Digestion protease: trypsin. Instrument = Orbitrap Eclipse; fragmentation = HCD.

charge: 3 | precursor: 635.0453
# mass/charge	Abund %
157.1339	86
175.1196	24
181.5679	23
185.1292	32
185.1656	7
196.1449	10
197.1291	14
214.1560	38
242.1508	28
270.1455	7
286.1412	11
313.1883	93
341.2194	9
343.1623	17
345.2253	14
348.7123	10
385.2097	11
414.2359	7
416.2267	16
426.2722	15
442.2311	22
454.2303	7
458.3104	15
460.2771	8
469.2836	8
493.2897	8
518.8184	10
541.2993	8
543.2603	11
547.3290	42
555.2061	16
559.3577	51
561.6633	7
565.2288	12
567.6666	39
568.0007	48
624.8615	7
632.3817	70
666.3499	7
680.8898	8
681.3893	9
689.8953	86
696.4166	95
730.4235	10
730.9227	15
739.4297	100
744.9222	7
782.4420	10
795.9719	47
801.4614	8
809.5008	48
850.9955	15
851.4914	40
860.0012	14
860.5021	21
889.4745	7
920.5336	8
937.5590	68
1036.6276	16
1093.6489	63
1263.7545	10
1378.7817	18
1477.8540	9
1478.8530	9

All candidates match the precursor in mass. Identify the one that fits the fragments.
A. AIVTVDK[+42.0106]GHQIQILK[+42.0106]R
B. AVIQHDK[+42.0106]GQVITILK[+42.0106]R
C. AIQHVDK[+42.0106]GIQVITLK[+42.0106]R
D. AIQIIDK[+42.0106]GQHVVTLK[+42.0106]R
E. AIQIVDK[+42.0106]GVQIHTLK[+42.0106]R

Answer: E, AIQIVDK[+42.0106]GVQIHTLK[+42.0106]R. How many b and y ions match? 5 for A, 3 for B, 8 for C, 11 for D and 24 for E.

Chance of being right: 90%
Ion assignments: 175.12 y1 +R, 345.23 y2 +K[+42.0106], 458.31 y3 +L, 559.36 y4 +T, 696.42 y5 +H, 348.71 y5++, 809.50 y6 +I, 937.56 y7 +Q, 469.28 y7++, 1036.63 y8 +V, 518.82 y8++, 1093.65 y9 +G, 547.33 y9++, 1263.75 y10 +K[+42.0106], 632.38 y10++, 1378.78 y11 +D, 689.90 y11++, 1477.85 y12 +V, 739.43 y12++, 795.97 y13++ +I, 860.00 y14++ +Q, 185.13 b2 +AI, 313.19 b3 +Q, 426.27 b4 +I, 920.53 y7-NH3, 460.28 y7-H2O++, 680.89 y11-H2O++, 730.42 y12-H2O++, 730.92 y12-NH3++, 851.00 y14-H2O++, 851.49 y14-NH3++, 157.13 a2, 214.16 int. IQ-CO, 242.15 int. IQ, 286.14 int. DK[+42.0106], 341.22 int. QIV, 343.16 int. DK[+42.0106]G, 385.21 int. VDK[+42.0106], 442.23 int. VDK[+42.0106]G, 681.39 y11-H2O++ isotope, 860.50 y14++ isotope, 1478.85 y12 isotope